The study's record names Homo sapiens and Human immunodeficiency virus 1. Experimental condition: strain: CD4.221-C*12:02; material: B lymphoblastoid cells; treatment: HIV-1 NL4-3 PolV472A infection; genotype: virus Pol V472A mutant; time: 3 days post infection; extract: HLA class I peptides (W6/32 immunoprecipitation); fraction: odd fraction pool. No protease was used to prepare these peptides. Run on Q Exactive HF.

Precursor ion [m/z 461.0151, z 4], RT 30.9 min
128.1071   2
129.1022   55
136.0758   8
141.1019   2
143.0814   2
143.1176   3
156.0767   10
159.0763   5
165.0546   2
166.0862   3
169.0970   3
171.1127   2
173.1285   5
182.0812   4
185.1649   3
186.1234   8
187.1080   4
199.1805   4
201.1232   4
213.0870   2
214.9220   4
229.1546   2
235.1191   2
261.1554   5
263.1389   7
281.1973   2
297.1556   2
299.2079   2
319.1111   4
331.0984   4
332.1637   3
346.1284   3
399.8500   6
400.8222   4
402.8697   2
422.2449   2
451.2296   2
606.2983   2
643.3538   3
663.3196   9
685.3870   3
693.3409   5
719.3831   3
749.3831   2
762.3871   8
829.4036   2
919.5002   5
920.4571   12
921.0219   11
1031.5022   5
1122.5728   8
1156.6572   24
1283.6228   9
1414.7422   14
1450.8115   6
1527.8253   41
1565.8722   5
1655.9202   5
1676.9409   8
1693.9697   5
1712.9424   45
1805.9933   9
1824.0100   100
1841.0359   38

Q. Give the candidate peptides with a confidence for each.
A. KGKLEEQRPERVKPF
Assignment confidence: 99%

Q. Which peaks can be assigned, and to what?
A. 166.0862 = y1 | 169.0970 = b2-NH3 | 186.1234 = b2 | 263.1389 = y2 | 299.2079 = int. GKL | 643.3538 = y10(2+) | 685.3870 = b6 | 921.0219 = precursor(2+) | 1156.6572 = y9 | 1414.7422 = y11 | 1450.8115 = b12 | 1527.8253 = y12 | 1655.9202 = y13 | 1712.9424 = y14 | 1841.0359 = precursor

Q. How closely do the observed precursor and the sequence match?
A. Calc. m/z 461.0153, error -0.3 ppm.

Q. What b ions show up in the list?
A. b2, b6 and b12.